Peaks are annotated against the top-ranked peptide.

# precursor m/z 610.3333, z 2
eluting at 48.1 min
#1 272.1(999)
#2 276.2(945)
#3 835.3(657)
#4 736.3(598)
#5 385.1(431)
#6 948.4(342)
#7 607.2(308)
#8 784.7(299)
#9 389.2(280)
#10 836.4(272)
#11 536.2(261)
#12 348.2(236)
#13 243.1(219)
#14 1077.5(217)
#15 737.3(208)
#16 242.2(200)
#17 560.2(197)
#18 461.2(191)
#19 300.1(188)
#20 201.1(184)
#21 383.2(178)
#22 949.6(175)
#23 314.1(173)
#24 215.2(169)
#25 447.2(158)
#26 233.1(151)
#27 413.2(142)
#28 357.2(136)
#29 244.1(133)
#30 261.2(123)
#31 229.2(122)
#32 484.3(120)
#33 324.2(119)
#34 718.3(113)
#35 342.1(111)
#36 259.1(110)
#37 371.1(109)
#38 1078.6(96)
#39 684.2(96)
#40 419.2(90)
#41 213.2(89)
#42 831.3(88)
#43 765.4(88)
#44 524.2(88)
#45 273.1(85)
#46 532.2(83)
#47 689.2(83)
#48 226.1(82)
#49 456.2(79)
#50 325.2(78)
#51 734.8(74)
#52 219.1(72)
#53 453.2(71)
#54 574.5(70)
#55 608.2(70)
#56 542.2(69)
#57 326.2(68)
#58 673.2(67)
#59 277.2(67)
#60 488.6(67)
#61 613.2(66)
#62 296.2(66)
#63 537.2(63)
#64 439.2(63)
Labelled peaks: 272.1 is b3, 276.2 is y2, 357.2 is a4, 385.1 is b4, 389.2 is y3, 456.2 is a5, 484.3 is b5, 536.2 is y4, 537.2 is y4 iso1, 607.2 is y5, 608.2 is y5 iso1, 613.2 is b6, 684.2 is b7, 718.3 is y6-18, 736.3 is y6, 737.3 is y6 iso1, 831.3 is b8, 835.3 is y7, 836.4 is y7 iso1, 948.4 is y8, 949.6 is y8 iso1, 1077.5 is y9, 1078.6 is y9 iso1
What it could be:
1. AAELVEAFIKE: 99%
Mods: none | Precursor mass error: +2.0 ppm | Matched intensity: 57% | Backbone bonds with an ion: 8 of 10 | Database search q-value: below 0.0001 | Neutral mass: 1218.652 Da

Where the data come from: Sample species: Bacillus subtilis subsp. subtilis NCIB 3610 = ATCC 6051 = DSM 10. Proteins were subjected to digestion with trypsin. Fragmentation = HCD. Low-resolution MS/MS; allow 0.5 m/z on fragment masses.